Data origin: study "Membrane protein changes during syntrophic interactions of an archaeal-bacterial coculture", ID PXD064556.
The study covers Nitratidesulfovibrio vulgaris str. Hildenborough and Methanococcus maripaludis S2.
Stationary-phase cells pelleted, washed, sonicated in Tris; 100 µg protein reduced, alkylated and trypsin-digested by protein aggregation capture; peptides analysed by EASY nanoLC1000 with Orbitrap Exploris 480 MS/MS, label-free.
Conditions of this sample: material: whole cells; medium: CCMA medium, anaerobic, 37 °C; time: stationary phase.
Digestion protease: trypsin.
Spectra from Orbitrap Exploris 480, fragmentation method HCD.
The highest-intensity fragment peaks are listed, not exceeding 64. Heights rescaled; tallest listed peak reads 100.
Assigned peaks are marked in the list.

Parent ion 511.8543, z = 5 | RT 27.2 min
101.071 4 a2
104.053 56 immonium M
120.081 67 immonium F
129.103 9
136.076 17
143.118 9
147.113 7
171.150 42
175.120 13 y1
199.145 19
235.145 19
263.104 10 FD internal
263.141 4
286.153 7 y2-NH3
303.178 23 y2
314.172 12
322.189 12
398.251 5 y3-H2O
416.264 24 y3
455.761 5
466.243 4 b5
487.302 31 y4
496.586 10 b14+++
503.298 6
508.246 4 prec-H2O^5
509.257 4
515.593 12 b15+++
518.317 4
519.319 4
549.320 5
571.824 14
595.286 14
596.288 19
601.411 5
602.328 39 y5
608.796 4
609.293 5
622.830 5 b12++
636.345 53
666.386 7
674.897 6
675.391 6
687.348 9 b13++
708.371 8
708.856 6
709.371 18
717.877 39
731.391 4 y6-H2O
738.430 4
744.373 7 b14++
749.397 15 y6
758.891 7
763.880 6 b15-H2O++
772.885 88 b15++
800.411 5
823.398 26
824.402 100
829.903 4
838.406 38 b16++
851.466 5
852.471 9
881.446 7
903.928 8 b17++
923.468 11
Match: GATVHGHSLRLDENGMMFDALQR
Confidence: confident
Mods: none
Mass error: +7.1 ppm
Share of listed intensity explained: 46%
Cleavages seen: 12 of 22
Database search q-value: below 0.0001
Protein: Methyl-coenzyme M reductase subunit gamma (mcrG, Q6LWZ6)
Location: 156-178
Precursor neutral mass: 2554.235 Da
Order not fixed by the main ion series: G1-H5, G6-D12
Likely also present: VVDLSADFR (2+, m/z 511.27): b2 199.145, b3 314.172, y2 322.189, y5 595.286, y6 708.371, y7 823.398